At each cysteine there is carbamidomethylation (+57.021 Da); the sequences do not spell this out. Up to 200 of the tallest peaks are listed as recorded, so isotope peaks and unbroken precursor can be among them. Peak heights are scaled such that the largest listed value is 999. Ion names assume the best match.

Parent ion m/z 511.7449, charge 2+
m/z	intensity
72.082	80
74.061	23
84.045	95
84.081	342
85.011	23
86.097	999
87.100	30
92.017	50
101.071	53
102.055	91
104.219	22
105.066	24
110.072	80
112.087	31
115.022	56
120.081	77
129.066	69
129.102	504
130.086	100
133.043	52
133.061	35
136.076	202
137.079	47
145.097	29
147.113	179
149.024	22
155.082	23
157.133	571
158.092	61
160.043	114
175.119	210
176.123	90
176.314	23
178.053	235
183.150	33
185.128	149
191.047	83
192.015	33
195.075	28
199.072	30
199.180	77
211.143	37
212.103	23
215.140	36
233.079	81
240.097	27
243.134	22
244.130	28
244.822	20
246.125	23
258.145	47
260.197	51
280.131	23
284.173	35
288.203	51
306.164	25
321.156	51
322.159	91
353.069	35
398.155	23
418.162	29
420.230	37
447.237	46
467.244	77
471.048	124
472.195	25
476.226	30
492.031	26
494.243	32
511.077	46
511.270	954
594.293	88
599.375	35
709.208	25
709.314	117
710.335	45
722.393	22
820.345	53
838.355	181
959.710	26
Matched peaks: 147.113 (y1 +K), 260.197 (y2 +L), 420.230 (y3 +C), 594.293 (y5 +SS), 709.314 (y6 +D), 838.355 (y7 +E), 476.226 (y8²⁺ +L), 185.128 (b2 +AL), 129.102 (y1-H2O), 130.086 (y1-NH3), 820.345 (y7-H2O), 157.133 (a2), 84.045 (imm. E-H2O), 84.081 (imm. K-NH3), 86.097 (imm. L/I), 102.055 (imm. E), 133.043 (imm. C(cam)), 87.100 (imm. L/I M+1)
Candidate sequences:
- ALEDSSCLK (99%)
PTMs: only the fixed ones
Chemical formula: C41H71N11O17S
Calculated mass: 1021.4750 Da
Precursor error: +0.2 ppm
Share of listed intensity explained: 47%
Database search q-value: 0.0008
Residues whose order the peaks leave open: none

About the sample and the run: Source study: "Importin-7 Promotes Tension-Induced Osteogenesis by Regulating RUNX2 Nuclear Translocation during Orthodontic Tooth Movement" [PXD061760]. Sample organism: Rattus norvegicus. The digestion used trypsin. Measurements were performed with Q Exactive as the instrument. The software merged each recognised isotope cluster into one peak at charge 1.